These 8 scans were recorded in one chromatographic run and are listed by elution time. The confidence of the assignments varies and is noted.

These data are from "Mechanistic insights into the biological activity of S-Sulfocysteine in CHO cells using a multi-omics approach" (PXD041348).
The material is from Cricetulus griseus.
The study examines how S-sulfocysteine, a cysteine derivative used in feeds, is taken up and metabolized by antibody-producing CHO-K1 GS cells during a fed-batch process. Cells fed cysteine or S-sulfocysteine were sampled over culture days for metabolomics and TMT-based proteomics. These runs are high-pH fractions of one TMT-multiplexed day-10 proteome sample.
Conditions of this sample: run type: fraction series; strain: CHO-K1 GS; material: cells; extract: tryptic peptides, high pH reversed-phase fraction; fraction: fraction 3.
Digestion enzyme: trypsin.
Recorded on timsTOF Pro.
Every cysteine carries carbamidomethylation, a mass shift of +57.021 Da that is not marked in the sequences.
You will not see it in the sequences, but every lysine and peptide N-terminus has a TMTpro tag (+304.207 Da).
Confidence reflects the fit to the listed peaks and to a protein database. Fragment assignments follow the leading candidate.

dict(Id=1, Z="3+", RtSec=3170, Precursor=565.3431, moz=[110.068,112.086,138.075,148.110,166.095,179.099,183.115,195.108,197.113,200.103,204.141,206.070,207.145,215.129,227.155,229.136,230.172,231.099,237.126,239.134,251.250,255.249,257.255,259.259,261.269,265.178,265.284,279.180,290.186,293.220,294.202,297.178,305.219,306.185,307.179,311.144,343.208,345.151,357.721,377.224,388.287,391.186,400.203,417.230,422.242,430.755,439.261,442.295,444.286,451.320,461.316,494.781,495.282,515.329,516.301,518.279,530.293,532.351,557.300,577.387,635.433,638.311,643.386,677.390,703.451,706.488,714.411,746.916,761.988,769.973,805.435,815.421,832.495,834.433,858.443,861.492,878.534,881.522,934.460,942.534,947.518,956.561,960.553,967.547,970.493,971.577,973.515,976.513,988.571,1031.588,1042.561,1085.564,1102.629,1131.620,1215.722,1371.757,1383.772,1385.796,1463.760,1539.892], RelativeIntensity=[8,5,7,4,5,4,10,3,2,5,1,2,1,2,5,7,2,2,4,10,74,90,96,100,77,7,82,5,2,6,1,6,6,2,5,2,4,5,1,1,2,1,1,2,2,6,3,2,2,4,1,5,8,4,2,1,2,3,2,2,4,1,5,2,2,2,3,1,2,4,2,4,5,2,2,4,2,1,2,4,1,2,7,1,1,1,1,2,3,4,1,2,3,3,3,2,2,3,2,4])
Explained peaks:
  430.755 b5++
  643.386 b3-NH3
  112.086 Imm-R-NH3
  494.781 b6++
  515.329 b2-NH3
  635.433 y3
  451.320 y1
  1215.722 y9-H2O
  532.351 b2
  714.411 b4-NH3
  422.242 b5-NH3++
  557.300 b8-NH3++
  706.488 y4
  530.293 b7++
  1042.561 b7-NH3
  357.721 b4-NH3++
  461.316 b1
Leading candidate: RAQAEQAALK - fairly confident

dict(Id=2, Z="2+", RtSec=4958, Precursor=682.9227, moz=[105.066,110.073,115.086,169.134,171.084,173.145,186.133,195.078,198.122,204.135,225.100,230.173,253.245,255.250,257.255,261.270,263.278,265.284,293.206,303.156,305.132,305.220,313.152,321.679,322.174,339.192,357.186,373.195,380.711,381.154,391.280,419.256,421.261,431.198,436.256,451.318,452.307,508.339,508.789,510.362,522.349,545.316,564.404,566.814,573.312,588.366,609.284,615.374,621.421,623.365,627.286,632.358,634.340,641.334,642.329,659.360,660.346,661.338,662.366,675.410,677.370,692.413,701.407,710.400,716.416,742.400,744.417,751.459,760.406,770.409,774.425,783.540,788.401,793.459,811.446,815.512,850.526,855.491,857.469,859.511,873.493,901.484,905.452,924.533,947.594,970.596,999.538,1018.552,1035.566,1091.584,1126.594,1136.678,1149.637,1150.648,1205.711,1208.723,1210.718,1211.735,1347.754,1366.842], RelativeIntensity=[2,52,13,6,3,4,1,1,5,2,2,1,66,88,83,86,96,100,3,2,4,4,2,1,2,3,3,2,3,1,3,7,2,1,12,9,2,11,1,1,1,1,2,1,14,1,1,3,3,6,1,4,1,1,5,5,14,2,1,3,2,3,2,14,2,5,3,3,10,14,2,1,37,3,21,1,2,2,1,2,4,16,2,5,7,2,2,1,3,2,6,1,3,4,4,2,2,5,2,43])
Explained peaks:
  508.339 y2
  451.318 y1
  419.256 b1
  744.417 b4
  621.421 y3
  615.374 b3
Leading candidate: NPVELGK - fairly confident

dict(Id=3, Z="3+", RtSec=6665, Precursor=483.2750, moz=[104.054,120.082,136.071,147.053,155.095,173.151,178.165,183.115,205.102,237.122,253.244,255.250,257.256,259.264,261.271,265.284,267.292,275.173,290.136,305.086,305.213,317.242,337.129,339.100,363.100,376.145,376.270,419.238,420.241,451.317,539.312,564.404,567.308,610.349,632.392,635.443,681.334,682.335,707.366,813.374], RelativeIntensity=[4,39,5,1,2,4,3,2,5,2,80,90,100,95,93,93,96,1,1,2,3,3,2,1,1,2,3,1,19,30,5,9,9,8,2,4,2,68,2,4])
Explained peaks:
  682.335 b3
  120.082 Imm-F
  451.317 y1
  420.241 b1
  567.308 b2
  564.404 y2
  539.312 a2
  635.443 y3
  104.054 Imm-M
  813.374 b4
  305.213 tag ion
Leading candidate: DFDMALK - confident

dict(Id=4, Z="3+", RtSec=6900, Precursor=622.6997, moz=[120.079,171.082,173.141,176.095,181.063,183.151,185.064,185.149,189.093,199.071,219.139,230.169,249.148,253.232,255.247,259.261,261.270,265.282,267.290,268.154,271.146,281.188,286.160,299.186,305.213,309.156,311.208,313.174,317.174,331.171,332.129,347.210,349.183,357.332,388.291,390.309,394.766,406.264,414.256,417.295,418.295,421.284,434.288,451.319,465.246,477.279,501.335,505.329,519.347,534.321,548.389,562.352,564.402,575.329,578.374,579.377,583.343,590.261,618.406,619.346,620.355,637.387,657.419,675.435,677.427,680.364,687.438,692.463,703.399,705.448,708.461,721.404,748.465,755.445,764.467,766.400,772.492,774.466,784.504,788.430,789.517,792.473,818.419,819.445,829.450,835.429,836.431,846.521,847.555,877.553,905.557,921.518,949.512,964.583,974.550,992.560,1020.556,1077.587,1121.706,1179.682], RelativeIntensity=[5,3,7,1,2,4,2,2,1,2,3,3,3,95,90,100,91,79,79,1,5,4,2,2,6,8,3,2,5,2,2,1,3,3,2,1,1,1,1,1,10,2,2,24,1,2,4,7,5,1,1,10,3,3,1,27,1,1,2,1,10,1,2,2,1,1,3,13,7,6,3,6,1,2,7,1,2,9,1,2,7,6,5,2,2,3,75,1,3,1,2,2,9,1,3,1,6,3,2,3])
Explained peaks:
  836.431 b5
  579.377 y2
  451.319 y1
  692.463 y3
  418.295 b1
  620.355 b3
  562.352 y2-NH3
  949.512 b6
  789.517 y4
  505.329 b2
  703.399 b4-H2O
  721.404 b4
  305.213 tag ion
  1020.556 b7
  818.419 b5-H2O
  1077.587 b8
  434.288 y1-NH3
  772.492 y4-NH3
  921.518 a6
  675.435 y3-NH3
  390.309 a1
  992.560 a7
Leading candidate: LSDTDLAGPLQK - confident

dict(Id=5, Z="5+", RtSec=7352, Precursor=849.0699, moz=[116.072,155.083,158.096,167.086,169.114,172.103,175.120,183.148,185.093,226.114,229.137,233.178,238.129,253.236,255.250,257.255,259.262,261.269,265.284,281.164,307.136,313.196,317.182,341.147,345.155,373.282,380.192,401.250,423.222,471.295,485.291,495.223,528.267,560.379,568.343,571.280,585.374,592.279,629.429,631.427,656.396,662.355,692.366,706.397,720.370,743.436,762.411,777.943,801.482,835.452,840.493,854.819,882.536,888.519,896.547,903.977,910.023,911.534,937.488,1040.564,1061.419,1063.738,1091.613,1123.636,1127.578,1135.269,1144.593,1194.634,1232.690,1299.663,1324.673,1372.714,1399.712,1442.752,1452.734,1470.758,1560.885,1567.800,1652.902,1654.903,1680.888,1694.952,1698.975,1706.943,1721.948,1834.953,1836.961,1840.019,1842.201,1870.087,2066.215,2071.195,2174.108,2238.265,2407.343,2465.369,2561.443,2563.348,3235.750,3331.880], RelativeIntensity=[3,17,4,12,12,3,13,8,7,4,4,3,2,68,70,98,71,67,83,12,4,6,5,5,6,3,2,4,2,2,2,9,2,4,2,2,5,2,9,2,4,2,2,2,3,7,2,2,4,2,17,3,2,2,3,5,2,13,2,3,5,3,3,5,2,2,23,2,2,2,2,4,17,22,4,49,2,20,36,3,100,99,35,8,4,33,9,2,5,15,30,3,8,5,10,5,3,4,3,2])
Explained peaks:
  1680.888 b14
  1694.952 y32-H2O++
  1470.758 b12
  1834.953 b16
  1144.593 b8
  1442.752 a12
  1567.800 b13
  1399.712 b11
  840.493 y8
  175.120 y1
  911.534 y9
  2407.343 y21
  495.223 int(PGPAGD)
  629.429 int(PVK)
  743.436 y7
  585.374 y5
  341.147 int(PAGD)
  1452.734 b12-H2O
  656.396 y6
  2561.443 y23
  1091.613 y18++
  1040.564 y10
  762.411 y36^5
  1127.578 b8-NH3
  662.355 y13-H2O++
  835.452 b5
  1324.673 b10-H2O
  528.267 int(PTSLE)
  1232.690 y22++
  471.295 y4-NH3
  380.192 int(PGPAG)
  568.343 y5-NH3
Leading candidate: ETSGRPPDPTGAPLPGPAGDPVKPTSLEAPSAPLLSR - fairly confident

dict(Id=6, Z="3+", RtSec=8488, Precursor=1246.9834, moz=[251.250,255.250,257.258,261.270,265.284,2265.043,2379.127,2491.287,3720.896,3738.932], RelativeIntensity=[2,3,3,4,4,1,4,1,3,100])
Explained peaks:
  3738.932 prec
  2379.127 b19
Leading candidate: EVEGMTPEHCIFASNTSALPINQIASVSK - tentative

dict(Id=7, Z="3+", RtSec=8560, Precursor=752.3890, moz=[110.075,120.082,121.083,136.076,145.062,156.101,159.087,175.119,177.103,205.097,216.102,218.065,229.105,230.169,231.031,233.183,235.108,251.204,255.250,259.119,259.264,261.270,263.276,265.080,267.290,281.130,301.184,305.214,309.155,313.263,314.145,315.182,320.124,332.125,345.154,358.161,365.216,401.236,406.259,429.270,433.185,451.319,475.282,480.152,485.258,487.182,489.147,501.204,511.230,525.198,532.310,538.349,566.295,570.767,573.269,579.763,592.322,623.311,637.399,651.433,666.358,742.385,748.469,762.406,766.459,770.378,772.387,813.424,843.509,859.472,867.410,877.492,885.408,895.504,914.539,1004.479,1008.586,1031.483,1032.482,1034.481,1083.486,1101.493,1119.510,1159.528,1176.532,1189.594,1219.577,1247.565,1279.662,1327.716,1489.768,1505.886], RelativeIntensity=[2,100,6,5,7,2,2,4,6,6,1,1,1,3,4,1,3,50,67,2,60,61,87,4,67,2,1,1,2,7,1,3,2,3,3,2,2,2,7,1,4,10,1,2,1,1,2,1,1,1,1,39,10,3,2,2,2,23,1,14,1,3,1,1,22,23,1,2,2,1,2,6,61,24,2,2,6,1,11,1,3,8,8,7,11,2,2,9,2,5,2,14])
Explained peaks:
  120.082 Imm-F
  885.408 b5
  538.349 y2
  895.504 y5
  623.311 b3
  770.378 b4
  766.459 y4
  651.433 y3
  1176.532 b8
  1032.482 b6
  451.319 y1
  566.295 b2
  1247.565 b9
  1101.493 b7-H2O
  1119.510 b7
  406.259 b1
  145.062 int(SG)
  1008.586 y6
  177.103 int(GF-CO)
  205.097 int(GF)
  877.492 y5-H2O
  235.108 int(FS)
  742.385 a4
  358.161 int(IED)
  480.152 int(CGFD)
  1219.577 a9
  320.124 int(GFD)
  1004.479 a6
  305.214 tag ion
Leading candidate: TCGFDFSGAIEDISK - confident

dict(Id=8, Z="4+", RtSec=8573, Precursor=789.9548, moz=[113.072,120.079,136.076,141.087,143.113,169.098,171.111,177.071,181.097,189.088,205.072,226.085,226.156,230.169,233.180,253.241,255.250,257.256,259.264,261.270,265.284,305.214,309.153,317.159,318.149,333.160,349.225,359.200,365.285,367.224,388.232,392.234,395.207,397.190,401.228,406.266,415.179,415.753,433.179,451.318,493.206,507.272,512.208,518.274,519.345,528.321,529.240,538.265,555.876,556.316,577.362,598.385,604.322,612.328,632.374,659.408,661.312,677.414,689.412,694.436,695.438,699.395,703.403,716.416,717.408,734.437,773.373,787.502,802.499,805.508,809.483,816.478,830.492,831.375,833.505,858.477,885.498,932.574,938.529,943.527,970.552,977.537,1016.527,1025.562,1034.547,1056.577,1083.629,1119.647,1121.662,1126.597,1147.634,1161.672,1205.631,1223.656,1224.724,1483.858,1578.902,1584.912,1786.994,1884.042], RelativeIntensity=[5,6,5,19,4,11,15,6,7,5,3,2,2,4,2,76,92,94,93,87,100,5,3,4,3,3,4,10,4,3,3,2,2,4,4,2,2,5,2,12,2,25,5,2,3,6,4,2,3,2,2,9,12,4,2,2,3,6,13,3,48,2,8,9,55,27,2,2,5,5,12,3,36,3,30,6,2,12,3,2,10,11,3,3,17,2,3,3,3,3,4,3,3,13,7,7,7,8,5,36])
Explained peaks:
  1884.042 y11
  833.505 b6
  734.437 b5
  451.318 y1
  932.574 b7
  1584.912 y8
  1483.858 y7
  1578.902 prec++
  858.477 y9++
  677.414 b4
  1786.994 y10
  805.508 a6
  305.214 tag ion
  555.876 y4++
  519.345 b2
  1056.577 y13++
  406.266 b1
  659.408 b4-H2O
Leading candidate: TIGTGVVIDIPAMTEEDKNIK - fairly confident